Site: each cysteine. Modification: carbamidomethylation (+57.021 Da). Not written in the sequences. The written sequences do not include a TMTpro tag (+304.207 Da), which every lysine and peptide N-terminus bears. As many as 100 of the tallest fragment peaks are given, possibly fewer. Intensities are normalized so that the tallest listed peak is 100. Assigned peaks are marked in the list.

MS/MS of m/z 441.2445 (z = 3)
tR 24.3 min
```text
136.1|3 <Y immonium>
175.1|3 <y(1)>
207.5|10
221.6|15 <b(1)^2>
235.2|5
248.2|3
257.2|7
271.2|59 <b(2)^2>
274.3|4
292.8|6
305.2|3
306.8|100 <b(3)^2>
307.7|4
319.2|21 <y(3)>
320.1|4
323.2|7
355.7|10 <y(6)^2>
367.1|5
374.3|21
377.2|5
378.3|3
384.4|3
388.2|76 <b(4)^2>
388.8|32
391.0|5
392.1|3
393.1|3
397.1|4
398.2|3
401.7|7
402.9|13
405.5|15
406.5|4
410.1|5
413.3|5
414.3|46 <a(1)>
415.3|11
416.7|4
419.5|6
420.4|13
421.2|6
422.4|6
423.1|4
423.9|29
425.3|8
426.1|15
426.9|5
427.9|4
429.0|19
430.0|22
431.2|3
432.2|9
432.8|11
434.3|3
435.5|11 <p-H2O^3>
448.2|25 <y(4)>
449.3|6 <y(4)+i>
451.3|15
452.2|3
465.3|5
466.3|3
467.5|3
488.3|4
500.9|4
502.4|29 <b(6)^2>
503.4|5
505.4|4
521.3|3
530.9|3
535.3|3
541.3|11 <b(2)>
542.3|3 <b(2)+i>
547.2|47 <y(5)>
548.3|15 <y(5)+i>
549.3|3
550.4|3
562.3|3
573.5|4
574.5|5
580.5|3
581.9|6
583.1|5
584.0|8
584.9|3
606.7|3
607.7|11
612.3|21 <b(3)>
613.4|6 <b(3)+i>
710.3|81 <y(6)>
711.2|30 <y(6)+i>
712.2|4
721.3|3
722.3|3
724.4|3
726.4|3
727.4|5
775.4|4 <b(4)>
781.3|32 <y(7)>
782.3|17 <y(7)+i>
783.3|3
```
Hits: {"HVAYVEGSR": 0.99}
Mods: only the fixed ones
Chemical formula: C52[13C]7H93N15[15N]2O17
Matched intensity: 57%
Bonds covered: 7 of 8
Protein: Serine/threonine-protein kinase VRK3 (VRK3, Q8IV63)
Residues: 339-347
Species: Homo sapiens
Residues the ladder does not order: G7-S8

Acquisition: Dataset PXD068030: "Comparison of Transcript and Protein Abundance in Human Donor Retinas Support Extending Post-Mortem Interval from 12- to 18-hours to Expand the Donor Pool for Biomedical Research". The sample was obtained from Homo sapiens. The sample: material: retina (macular punch inferior to fovea); mixed in multiplex: post-mortem interval 12 h and 18 h, 7 donors; fraction: high pH fraction 20% acetonitrile. The protein sample was treated with trypsin for digestion. Mass spectrometer: Orbitrap Eclipse. Fragmentation method: CID. The fragment scans are low resolution (about ±0.5 m/z).